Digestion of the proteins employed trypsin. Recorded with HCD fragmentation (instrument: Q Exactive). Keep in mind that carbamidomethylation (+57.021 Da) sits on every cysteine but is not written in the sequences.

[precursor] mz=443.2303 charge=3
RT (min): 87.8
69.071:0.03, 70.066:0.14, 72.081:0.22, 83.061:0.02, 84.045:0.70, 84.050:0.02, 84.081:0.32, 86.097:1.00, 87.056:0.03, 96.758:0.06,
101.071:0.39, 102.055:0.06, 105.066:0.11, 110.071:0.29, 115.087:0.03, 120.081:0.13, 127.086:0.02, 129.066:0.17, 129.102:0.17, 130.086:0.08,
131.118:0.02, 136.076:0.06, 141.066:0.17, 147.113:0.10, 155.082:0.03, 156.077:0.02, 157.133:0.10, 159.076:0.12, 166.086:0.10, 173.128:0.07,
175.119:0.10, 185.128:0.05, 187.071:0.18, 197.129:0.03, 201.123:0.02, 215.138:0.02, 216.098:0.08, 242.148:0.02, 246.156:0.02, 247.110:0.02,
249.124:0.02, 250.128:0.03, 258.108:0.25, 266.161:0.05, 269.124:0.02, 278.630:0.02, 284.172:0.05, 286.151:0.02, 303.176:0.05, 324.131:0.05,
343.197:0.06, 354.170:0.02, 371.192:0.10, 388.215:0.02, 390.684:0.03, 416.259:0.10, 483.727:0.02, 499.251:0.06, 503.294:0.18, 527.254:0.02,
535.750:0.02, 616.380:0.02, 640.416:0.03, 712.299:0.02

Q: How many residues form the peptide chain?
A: Peptide length = 11 residues.

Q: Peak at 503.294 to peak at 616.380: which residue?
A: The observed gap, 113.086, agrees with the residue mass of leucine or isoleucine (L/I), 113.084.

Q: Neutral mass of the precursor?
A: 1326.669 Da, the result of (m/z minus 1.00728) times 3.

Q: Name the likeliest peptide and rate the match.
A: GEHPYQISLQR (99%)

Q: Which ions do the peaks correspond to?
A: P immonium (70.066); E-18 immonium (84.045); L/I immonium (86.097); Q immonium (101.071); E immonium (102.055); H immonium (110.071); Y immonium (136.076); a2 (159.076); y1 (175.119); b2 (187.071); y2-17 (286.151); y2 (303.176); b3 (324.131); y3 (416.259); y4 (503.294); y5 (616.380); b6 (712.299)

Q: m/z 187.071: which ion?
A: m/z 187.071 is due to b2, that is, the first 2 residues (GE), charge 1+.

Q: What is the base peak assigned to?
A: Peak at m/z 86.097, assigned L/I immonium: the immonium ion of leucine or isoleucine.

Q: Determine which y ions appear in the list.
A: y1, y2, y3, y4 and y5.